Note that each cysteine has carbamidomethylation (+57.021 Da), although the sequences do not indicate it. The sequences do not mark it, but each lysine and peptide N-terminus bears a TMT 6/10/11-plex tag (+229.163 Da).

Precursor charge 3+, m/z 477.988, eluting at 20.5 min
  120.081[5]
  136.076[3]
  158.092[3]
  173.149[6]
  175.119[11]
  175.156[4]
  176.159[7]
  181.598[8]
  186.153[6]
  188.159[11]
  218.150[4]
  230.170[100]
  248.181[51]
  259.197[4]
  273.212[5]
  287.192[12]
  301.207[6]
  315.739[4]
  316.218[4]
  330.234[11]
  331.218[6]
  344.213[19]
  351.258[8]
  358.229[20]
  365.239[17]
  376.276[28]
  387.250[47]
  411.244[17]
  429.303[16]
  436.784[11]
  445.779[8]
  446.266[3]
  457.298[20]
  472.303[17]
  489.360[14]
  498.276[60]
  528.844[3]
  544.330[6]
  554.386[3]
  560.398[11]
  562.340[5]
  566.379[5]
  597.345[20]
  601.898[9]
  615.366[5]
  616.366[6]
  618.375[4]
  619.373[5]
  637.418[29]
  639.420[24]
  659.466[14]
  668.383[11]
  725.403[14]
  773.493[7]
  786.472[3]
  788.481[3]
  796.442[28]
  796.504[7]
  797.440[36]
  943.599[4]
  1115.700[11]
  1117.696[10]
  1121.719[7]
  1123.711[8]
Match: AKDVAIK (prob. 99%)
Cleavages seen: 5 of 6; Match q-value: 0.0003; Protein's organism: Rattus norvegicus; Precursor neutral mass: 1430.942 Da
Peaks accounted for: 230.170 -> whole tag, 273.212 -> a1, 301.207 -> b1, 330.234 -> y4 2+, 376.276 -> y1, 387.250 -> b3 2+, 436.784 -> b4 2+, 472.303 -> b5 2+, 489.360 -> y2, 528.844 -> b6 2+, 560.398 -> y3, 566.379 -> y6 2+, 659.466 -> y4, 773.493 -> b3, 943.599 -> b5

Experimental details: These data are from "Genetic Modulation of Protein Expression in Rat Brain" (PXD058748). Sample origin: Rattus norvegicus. The digest was prepared with trypsin. The measurements used Orbitrap Fusion as the mass spectrometer and HCD for fragmentation.